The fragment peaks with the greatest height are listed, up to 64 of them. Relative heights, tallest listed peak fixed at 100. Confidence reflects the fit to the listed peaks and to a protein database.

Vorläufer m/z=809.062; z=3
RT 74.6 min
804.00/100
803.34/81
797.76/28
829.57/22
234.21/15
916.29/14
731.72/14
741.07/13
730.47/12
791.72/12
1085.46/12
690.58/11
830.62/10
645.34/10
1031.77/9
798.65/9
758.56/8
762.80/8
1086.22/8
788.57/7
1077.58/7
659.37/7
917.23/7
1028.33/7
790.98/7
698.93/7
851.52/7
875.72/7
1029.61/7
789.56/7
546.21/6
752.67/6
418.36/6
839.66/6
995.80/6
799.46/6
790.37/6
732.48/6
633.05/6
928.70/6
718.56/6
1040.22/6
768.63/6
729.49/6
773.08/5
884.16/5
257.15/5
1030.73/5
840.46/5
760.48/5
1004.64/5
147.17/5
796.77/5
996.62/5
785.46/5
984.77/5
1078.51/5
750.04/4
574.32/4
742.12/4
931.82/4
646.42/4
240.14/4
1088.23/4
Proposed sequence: QQNSHGGFSSTQDTVVALQALSK with a sodium ion in place of a proton (+21.982 Da) (unlocalised)
How sure: 90%
Other candidates: none close
Measured neutral mass: 2424.164 Da
Explained peaks: y1 (147.17); y2 (234.21); b2-NH3 (240.14); b2 (257.15); y4 (418.36); y5 (546.21); y6 (659.37); y7 (730.47); y15++ (785.46); precursor-H2O+++ (803.34); y8 (829.57); y8 13C (830.62); b17++ (884.16); y18++ (916.29); y9 (928.70); y19++ (984.77); b19++ (1004.64); y10 (1029.61); y10 13C (1030.73); b20++ (1040.22); y21++ (1085.46)

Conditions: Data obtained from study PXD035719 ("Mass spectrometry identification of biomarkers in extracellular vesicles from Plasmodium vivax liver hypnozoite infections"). Conditions of this sample: material: plasma extracellular vesicles. Peptides were produced with trypsin as the protease. The instrument was Orbitrap Fusion Lumos, and the fragmentation method was HCD. Fragment m/z values are accurate only to about 0.5.